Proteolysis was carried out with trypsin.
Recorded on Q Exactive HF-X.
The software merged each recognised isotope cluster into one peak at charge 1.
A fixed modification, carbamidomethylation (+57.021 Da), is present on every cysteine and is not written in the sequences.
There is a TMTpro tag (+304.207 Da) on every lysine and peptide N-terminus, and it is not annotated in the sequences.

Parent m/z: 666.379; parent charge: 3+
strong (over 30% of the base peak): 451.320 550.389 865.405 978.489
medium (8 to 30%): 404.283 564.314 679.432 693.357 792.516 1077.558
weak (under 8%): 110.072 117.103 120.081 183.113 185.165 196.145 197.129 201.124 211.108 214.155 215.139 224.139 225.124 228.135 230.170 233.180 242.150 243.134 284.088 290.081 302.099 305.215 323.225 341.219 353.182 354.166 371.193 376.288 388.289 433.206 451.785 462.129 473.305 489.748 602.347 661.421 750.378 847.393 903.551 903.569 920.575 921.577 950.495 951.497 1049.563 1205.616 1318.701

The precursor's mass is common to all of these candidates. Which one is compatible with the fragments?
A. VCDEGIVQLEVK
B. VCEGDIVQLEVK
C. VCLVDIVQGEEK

B, peptide VCEGDIVQLEVK. Per candidate, the matched b and y ions number 12 for A, 14 for B and 3 for C.

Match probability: 0.99
Fragment matches:
m/z 214.155: int(QL-CO)
m/z 215.139: int(LE-CO)
m/z 225.124: int(LE-H2O)
m/z 228.135: int(VQ)
m/z 242.150: int(QL)
m/z 243.134: int(LE)
m/z 284.088: int(EGD-H2O)
m/z 290.081: int(CE)
m/z 302.099: int(EGD)
m/z 305.215: whole tag
m/z 341.219: int(IVQ)
m/z 353.182: int(QLE-H2O)
m/z 371.193: int(QLE)
m/z 376.288: a1
m/z 404.283: b1
m/z 451.320: y1
m/z 451.785: y5-H2O++
m/z 462.129: int(CEGD)
m/z 550.389: y2
m/z 564.314: b2
m/z 661.421: y3-H2O
m/z 679.432: y3
m/z 693.357: b3
m/z 750.378: b4
m/z 792.516: y4
m/z 847.393: b5-H2O
m/z 865.405: b5
m/z 903.551: y5-NH3
m/z 920.575: y5
m/z 950.495: a6
m/z 978.489: b6
m/z 1049.563: a7
m/z 1077.558: b7
m/z 1205.616: b8
m/z 1318.701: b9